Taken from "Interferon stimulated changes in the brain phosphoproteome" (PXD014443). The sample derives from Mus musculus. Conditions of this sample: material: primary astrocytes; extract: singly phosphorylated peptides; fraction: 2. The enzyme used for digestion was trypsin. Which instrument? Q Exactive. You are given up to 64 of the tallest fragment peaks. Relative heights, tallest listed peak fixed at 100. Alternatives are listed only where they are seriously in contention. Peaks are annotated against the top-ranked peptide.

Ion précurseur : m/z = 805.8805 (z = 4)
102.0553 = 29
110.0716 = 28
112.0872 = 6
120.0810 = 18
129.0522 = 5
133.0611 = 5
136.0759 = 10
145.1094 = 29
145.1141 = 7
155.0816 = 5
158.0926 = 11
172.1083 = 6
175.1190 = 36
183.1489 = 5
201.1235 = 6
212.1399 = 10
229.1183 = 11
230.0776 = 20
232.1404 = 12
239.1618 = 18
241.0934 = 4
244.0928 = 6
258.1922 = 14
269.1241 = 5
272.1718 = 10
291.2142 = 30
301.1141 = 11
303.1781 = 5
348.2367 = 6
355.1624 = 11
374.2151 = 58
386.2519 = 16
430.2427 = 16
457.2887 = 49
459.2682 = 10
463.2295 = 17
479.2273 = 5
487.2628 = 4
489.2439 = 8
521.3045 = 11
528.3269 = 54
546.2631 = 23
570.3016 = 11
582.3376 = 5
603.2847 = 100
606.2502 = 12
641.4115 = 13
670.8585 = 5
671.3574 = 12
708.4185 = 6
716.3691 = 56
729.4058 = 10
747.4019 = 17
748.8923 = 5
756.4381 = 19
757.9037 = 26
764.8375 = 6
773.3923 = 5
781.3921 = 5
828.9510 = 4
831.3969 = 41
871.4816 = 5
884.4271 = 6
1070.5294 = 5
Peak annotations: {"immonium E": 102.0553, "immonium R-NH3": 112.0872, "cleaved tag": 145.1094, "int(PG)": 155.0816, "y1-NH3": 158.0926, "y1": 175.1190, "int(LD-CO)": 201.1235, "int(LD)": 229.1183, "int(DN)": 230.0776, "y2": 232.1404, "int(NE)": 244.0928, "b1": 258.1922, "int(PGN)": 269.1241, "int(GGDA)": 301.1141, "y3": 303.1781, "y4": 374.2151, "b2": 386.2519, "b3": 457.2887, "y5": 489.2439, "b4": 528.3269, "y6": 546.2631, "y7": 603.2847, "b5": 641.4115, "b12²⁺": 670.8585, "y8": 716.3691, "b6": 756.4381, "y9": 831.3969, "b16-NH3²⁺": 884.4271, "y12-H3PO4": 1070.5294}
Call: (itraq4)-LQAALDNEAGGRPAM(ox)EPGNGS(ph)LDLGGDAAGR (0.99)
Molecular formula: C125[13C]3H211N41[15N]O51PS
Theoretical neutral mass: 3219.4738 Da
Protein: Heterogeneous nuclear ribonucleoprotein U (Hnrnpu, Q8VEK3)
Location: 38-68
Observed mass: 3219.493 Da
Residues whose order the peaks leave open: N7-R12, P13-L22